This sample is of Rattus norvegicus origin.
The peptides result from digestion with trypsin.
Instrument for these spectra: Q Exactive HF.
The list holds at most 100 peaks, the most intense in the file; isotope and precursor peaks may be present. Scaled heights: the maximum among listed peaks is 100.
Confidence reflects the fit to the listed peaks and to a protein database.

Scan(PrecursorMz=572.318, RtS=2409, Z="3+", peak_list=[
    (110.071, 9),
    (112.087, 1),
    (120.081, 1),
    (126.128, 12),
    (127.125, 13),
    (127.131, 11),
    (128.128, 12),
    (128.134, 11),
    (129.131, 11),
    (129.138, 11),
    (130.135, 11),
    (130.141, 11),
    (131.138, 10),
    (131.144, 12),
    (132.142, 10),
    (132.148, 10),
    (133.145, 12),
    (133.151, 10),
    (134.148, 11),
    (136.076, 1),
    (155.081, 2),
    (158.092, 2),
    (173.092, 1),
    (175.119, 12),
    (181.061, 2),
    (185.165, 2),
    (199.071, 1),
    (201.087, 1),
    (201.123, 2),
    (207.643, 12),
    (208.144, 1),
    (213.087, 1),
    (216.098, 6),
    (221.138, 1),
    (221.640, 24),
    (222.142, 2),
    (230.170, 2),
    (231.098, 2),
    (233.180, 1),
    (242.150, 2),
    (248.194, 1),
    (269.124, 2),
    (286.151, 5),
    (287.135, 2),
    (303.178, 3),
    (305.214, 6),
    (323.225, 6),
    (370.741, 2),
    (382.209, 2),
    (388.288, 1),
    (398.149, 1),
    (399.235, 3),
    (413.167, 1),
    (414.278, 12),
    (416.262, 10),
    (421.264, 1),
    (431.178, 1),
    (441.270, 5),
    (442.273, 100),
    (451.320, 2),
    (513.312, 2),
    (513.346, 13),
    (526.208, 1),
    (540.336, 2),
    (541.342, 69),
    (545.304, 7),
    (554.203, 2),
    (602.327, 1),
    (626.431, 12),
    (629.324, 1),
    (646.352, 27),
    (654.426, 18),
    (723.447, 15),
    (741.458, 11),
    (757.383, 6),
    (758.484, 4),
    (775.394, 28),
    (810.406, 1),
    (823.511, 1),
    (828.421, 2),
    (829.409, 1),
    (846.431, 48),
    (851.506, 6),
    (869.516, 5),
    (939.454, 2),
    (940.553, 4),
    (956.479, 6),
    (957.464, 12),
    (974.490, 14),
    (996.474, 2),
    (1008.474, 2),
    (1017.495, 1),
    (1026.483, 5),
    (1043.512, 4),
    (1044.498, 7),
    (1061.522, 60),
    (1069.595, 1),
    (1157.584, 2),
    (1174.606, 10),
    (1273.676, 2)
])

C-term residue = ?
Arginine (R)

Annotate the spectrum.
175.119 [y1] | 303.178 [y2] | 416.262 [y3] | 545.304 [y4] | 646.352 [y5] | 775.394 [y6] | 846.431 [y7] | 974.490 [y8] | 1061.522 [y9] | 1174.606 [y10] | 1273.676 [y11] | 442.273 [b1] | 221.640 [b1++] | 541.342 [b2] | 654.426 [b3] | 741.458 [b4] | 869.516 [b5] | 940.553 [b6] | 1069.595 [b7] | 158.092 [y1-NH3] | 286.151 [y2-NH3] | 399.235 [y3-NH3] | 629.324 [y5-NH3] | 757.383 [y6-H2O] | 828.421 [y7-H2O] | 829.409 [y7-NH3] | 956.479 [y8-H2O] | 957.464 [y8-NH3] | 1043.512 [y9-H2O] | 1044.498 [y9-NH3] | 1157.584 [y10-NH3] | 723.447 [b4-H2O] | 851.506 [b5-H2O] | 414.278 [a1] | 513.346 [a2] | 626.431 [a3] | 173.092 [int. AE-CO] | 201.087 [int. AE] | 201.123 [int. IS] | 213.087 [int. ET-H2O] | 216.098 [int. SQ] | 231.098 [int. ET] | 242.150 [int. LQ] | 269.124 [int. SQA-H2O] | 287.135 [int. SQA] | 431.178 [int. AETE] | 110.071 [imm(H)] | 112.087 [imm(R-NH3)] | 305.214 [tag ion] | 126.128 [tag reporter] | 127.125 [tag reporter] | 127.131 [tag reporter] | 128.128 [tag reporter] | 128.134 [tag reporter] | 129.131 [tag reporter] | 129.138 [tag reporter] | 130.135 [tag reporter] | 130.141 [tag reporter] | 131.138 [tag reporter] | 131.144 [tag reporter] | 132.142 [tag reporter] | 132.148 [tag reporter] | 133.145 [tag reporter] | 133.151 [tag reporter] | 134.148 [tag reporter] | 222.142 [b1++ M+1]

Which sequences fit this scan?
1. (tmtpro)-HVISQAETELQR - almost certain

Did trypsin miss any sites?
Count: 0.

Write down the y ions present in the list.
y1, y2, y3, y4, y5, y6, y7, y8, y9, y10 and y11.

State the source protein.
CBY1 interacting BAR domain containing 1 (Cibar1, A0A8I6AE84), residues 211 to 222.